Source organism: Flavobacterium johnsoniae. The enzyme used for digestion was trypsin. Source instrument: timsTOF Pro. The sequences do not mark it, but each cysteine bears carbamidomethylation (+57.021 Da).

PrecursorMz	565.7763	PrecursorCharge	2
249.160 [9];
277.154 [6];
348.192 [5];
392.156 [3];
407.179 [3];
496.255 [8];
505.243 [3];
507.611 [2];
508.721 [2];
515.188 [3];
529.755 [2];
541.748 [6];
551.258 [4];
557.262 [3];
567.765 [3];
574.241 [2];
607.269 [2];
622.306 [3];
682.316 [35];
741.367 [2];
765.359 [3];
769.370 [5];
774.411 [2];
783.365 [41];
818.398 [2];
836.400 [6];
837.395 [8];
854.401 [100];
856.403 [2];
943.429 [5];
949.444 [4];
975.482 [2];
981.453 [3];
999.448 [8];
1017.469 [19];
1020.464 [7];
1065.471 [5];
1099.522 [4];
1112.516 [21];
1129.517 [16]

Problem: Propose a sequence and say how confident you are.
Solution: LYATDASAYR
Posterior probability: 99%

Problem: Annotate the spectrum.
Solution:
  496.255 y4+
  682.316 y6+ +DA
  783.365 y7+ +T
  854.401 y8+ +A
  1017.469 y9+ +Y
  277.154 b2+ +LY
  348.192 b3+ +A
  765.359 y7-H2O+
  999.448 y9-H2O+
  249.160 a2+
  557.262 p-NH3++